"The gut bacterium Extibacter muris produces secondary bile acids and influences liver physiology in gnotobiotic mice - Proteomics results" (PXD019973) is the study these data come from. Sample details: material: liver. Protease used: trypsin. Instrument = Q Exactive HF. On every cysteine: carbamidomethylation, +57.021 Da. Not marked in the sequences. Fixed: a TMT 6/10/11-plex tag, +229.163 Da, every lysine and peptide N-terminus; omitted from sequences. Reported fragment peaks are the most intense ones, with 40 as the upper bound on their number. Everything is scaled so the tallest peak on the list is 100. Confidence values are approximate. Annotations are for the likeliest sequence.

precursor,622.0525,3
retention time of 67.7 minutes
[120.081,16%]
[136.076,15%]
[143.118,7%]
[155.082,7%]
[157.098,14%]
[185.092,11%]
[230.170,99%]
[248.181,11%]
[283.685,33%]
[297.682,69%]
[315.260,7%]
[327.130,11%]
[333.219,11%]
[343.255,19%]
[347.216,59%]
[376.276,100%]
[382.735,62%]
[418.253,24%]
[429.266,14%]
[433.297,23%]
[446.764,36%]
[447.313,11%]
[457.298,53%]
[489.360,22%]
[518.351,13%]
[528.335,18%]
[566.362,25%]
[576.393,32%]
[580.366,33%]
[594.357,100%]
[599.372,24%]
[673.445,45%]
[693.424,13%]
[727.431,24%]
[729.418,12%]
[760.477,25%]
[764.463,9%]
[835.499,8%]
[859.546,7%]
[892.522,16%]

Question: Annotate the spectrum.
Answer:
  157.10 int(SP-CO)
  185.09 int(SP)
  230.17 whole tag
  297.68 b3^2
  315.26 a1
  343.26 b1
  347.22 b4^2
  376.28 y1
  382.74 b5^2
  418.25 b6^2
  446.76 b7^2
  457.30 b2
  489.36 y2
  566.36 a3
  576.39 y3
  594.36 b3
  673.45 y4
  693.42 b4
  760.48 y5
  764.46 b5
  835.50 b6
  859.55 y6
  892.52 b7

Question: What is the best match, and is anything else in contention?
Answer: LNHVAAGLVSPSLK
Conf.: secure

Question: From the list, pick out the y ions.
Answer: y1, y2, y3, y4, y5 and y6.

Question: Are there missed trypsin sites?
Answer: No site was missed.

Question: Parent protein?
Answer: Serine and arginine-rich splicing factor 11 (Srsf11, E9Q6E5), residues 226 to 239.